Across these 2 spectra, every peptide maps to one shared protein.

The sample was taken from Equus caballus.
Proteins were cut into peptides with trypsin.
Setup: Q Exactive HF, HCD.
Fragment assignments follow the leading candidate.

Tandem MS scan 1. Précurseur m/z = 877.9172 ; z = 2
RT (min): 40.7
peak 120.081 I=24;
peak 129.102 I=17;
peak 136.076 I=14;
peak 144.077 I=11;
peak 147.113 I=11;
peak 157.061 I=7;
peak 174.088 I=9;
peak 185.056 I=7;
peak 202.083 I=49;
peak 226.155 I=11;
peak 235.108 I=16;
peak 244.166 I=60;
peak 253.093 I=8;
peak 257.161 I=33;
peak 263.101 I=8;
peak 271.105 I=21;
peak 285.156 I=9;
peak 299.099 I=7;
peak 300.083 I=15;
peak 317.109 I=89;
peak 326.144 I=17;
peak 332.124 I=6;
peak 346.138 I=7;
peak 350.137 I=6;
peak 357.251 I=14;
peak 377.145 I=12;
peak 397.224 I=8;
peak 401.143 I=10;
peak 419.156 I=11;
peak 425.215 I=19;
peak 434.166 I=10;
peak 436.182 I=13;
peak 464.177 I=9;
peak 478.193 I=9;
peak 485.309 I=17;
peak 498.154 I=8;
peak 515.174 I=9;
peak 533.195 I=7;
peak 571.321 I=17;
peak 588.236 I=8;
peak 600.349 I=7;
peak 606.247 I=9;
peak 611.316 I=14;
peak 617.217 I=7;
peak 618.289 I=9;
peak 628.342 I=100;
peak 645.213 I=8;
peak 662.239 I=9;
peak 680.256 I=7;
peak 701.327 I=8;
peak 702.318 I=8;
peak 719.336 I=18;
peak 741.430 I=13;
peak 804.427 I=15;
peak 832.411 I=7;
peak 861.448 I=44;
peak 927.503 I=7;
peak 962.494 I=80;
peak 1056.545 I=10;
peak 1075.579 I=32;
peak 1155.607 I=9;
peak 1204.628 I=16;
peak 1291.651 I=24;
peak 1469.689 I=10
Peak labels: 147.113 y1; 244.166 y2; 357.251 y3; 485.309 y4; 804.427 y7; 861.448 y8; 962.494 y9; 1075.579 y10; 1204.628 y11; 1291.651 y12; 202.083 b2; 317.109 b3; 464.177 b4; 680.256 b6; 129.102 y1-H2O; 226.155 y2-H2O; 185.056 b2-NH3; 299.099 b3-H2O; 300.083 b3-NH3; 533.195 b5-H2O; 662.239 b6-H2O; 174.088 a2; 436.182 a4; 235.108 FS internal; 263.101 DF internal; 332.124 DFS-H2O internal; 350.137 DFS internal; 377.145 NDF internal; 120.081 immonium F
Match: SNDFSEITGGFDQLPK (prob. 99%)

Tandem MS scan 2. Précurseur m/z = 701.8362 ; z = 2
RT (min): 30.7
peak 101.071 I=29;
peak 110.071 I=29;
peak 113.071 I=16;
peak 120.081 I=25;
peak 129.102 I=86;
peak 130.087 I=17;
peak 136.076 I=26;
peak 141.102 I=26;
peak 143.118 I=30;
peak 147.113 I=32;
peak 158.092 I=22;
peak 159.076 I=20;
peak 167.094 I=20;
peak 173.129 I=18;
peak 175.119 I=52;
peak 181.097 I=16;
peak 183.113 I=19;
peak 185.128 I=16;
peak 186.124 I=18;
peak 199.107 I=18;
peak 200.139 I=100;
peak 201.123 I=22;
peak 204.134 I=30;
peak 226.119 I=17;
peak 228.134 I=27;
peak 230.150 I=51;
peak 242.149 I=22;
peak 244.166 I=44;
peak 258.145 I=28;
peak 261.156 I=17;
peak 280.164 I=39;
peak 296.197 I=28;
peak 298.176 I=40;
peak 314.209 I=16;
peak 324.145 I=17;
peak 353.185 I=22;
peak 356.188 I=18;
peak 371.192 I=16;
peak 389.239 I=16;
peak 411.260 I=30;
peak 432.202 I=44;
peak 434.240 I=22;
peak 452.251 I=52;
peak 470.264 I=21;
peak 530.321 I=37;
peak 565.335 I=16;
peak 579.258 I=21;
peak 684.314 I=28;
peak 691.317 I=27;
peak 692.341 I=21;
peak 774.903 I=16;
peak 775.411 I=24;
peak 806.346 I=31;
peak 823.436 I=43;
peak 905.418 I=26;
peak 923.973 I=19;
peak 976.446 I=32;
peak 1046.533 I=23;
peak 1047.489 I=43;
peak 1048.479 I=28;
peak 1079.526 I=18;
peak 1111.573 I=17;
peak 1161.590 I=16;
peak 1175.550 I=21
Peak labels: 175.119 y1; 691.317 y6; 806.346 y7; 905.418 y8; 976.446 y9; 1047.489 y10; 1175.550 y11; 228.134 b2; 356.188 b3; 158.092 y1-NH3; 200.139 a2; 242.149 AAV internal; 101.071 immonium Q
Match: NIQAAVDQEAMGR (prob. 90%)

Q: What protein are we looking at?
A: Amine oxidase (LOC100147151, F7CWC8).

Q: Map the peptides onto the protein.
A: SNDFSEITGGFDQLPK (254-269), NIQAAVDQEAMGR (507-519).

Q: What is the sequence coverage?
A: Of 530 residues, they cover 29 (5%).